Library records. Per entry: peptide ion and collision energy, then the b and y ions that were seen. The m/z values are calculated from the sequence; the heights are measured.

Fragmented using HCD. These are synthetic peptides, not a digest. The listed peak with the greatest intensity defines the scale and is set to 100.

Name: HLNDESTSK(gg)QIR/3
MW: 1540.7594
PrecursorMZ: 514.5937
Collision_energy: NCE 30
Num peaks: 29
175.119 44 y(1)
240.614 1 b(4)^2
251.150 47 b(2)
288.203 32 y(2)
305.135 7 b(5)^2
329.703 11 y(4)^2
348.651 8 b(6)^2
365.193 12 b(3)
373.219 40 y(5)^2
416.262 71 y(3)
423.743 21 y(6)^2
467.259 9 y(7)^2
480.220 87 b(4)
531.781 4 y(8)^2
563.760 3 b(9)^2
589.294 11 y(9)^2
609.263 76 b(5)
627.789 3 b(10)^2
646.315 11 y(10)^2
658.399 55 y(4)
696.295 38 b(6)
702.857 5 y(11)^2
745.432 100 y(5)
797.342 16 b(7)
846.479 36 y(6)
884.374 9 b(8)
933.511 20 y(7)
1062.554 2 y(8)
1177.581 3 y(9)

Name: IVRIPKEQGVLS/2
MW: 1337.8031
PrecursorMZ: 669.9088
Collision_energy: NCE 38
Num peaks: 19
106.050 2 y(1)
213.160 23 b(2)
219.134 23 y(2)
354.250 6 b(6)^2
369.261 100 b(3)
418.771 19 b(7)^2
482.345 70 b(4)
482.801 15 b(8)^2
511.311 19 b(9)^2
560.846 13 b(10)^2
579.398 12 b(5)
617.388 5 b(11)^2
707.493 33 b(6)
836.535 27 b(7)
857.473 3 y(8)
964.594 12 b(8)
1021.615 16 b(9)
1120.684 8 b(10)
1126.658 3 y(10)

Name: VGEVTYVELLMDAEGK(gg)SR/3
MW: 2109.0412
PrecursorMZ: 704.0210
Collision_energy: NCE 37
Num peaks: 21
157.097 25 b(2)
175.119 18 y(1)
262.151 12 y(2)
286.140 53 b(3)
385.208 4 b(4)
486.256 4 b(5)
504.289 6 y(3)
561.310 65 y(4)
649.319 12 b(6)
690.353 39 y(5)
748.388 7 b(7)
761.390 71 y(6)
876.417 85 y(7)
877.430 36 b(8)
990.514 12 b(9)
1007.457 100 y(8)
1120.542 49 y(9)
1233.626 24 y(10)
1234.639 13 b(11)
1362.668 23 y(11)
1461.737 7 y(12)

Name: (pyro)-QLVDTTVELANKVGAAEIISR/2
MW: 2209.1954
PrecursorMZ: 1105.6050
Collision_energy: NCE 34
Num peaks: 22
175.119 56 y(1)
262.151 22 y(2)
324.192 29 b(3)
439.219 34 b(4)
488.319 29 y(4)
540.266 63 b(5)
641.314 20 b(6)
688.399 15 y(6)
740.383 14 b(7)
759.436 15 y(7)
816.457 100 y(8)
869.425 18 b(8)
886.499 16 y(17)^2
915.526 67 y(9)
944.013 16 y(18)^2
1043.621 38 y(10)
1053.546 13 b(10)
1157.664 83 y(11)
1228.701 92 y(12)
1341.785 52 y(13)
1470.828 80 y(14)
1569.896 30 y(15)

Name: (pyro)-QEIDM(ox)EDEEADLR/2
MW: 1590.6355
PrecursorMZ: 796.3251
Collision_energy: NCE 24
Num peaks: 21
175.119 29 y(1)
241.082 3 b(2)
288.203 70 y(2)
354.166 12 b(3)
403.230 45 y(3)
469.193 59 b(4)
474.267 53 y(4)
562.232 33 y(9)^2
603.310 50 y(5)
616.228 59 b(5)
619.746 67 y(10)^2
676.288 41 y(11)^2
732.352 42 y(6)
745.271 26 b(6)
847.379 100 y(7)
860.298 22 b(7)
976.422 98 y(8)
989.340 9 b(8)
1118.383 6 b(9)
1123.457 28 y(9)
1238.484 30 y(10)